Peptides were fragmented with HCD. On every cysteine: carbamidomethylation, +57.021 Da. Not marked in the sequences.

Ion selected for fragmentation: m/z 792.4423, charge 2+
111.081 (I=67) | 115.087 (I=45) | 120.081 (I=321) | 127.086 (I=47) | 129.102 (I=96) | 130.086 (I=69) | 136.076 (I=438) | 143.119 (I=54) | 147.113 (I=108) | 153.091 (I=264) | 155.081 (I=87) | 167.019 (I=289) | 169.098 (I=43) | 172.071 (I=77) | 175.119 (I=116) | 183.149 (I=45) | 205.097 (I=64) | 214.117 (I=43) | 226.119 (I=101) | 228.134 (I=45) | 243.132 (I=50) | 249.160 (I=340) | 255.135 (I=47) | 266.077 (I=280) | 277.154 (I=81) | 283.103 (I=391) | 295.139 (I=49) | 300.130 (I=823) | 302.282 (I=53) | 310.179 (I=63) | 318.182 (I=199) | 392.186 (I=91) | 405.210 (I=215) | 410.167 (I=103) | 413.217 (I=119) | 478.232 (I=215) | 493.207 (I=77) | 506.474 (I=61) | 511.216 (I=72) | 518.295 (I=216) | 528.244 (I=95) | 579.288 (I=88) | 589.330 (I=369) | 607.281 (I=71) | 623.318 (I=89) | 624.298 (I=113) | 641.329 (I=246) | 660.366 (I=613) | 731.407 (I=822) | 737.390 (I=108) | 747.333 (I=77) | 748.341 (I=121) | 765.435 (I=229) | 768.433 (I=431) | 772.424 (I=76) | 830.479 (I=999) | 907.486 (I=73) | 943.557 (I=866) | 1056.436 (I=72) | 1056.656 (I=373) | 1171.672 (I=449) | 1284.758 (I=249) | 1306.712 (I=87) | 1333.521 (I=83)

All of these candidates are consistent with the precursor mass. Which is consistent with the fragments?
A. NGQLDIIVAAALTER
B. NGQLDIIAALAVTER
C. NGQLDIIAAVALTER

(A)
Number of matched b and y ions: 16 for A, 12 for B and 14 for C.

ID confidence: 0.99
Labelled peaks:
172.071	b2
175.119	y1
214.117	int(AAA)
283.103	b3-NH3
300.130	b3
405.210	y3
413.217	b4
511.216	b5-NH3
518.295	y4
528.244	b5
589.330	y5
623.318	b6-H2O
624.298	b6-NH3
641.329	b6
660.366	y6
731.407	y7
737.390	b7-NH3
830.479	y8
907.486	b9-NH3
943.557	y9
1056.656	y10
1171.672	y11
1284.758	y12